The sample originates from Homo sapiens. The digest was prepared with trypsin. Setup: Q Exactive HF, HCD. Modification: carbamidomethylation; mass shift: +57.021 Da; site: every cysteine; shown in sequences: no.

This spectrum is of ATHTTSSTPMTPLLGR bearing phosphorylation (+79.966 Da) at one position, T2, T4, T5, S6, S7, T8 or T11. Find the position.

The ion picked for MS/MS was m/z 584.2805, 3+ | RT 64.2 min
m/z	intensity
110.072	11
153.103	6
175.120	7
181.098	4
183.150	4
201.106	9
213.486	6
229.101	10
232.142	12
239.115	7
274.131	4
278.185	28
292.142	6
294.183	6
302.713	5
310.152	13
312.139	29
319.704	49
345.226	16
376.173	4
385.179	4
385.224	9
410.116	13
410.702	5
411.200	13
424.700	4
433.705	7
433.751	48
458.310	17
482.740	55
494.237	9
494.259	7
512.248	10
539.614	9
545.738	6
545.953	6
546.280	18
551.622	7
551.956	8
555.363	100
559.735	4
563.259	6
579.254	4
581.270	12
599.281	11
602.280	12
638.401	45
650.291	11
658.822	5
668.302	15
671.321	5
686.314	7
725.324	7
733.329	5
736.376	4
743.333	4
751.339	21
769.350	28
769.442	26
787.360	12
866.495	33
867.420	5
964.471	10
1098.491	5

There is a fit between y8 2+ at 482.740, b8 at 787.360 and y8 at 964.471 and T11, and none between y8 2+ at 482.740, b8 at 787.360 and y8 at 964.471 and T8. Fits T11, not S7: y8 2+ at 482.740, b8 at 787.360 and y8 at 964.471. Looking at y8 2+ at 482.740, b6 at 599.281 and b8 at 787.360, the match is with T11, not with S6. Position of the modification: T11. Written out: ATHTTSSTPMT[Phospho]PLLGR.

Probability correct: 99%
Peaks accounted for:
mz,ion
175.120,y1
232.142,y2
345.226,y3
458.310,y4
555.363,y5
278.185,y5 2+
736.376,y6
867.420,y7
964.471,y8
482.740,y8 2+
310.152,b3
411.200,b4
512.248,b5
599.281,b6
686.314,b7
787.360,b8
638.401,y6-H3PO4
319.704,y6-H3PO4 2+
769.442,y7-H3PO4
385.224,y7-H3PO4 2+
866.495,y8-H3PO4
433.751,y8-H3PO4 2+
292.142,b3-H2O
494.237,b5-H2O
581.270,b6-H2O
668.302,b7-H2O
769.350,b8-H2O
385.179,b8-H2O 2+
433.705,b9-H2O 2+
1098.491,b11-H3PO4
751.339,b14-H2O 2+
551.622,precursor-H3PO4 3+
201.106,int. PM-CO
229.101,int. PM
239.115,int. TH
410.116,int. PMT[Phospho]
110.072,immonium H
551.956,precursor-H3PO4 3+ M+1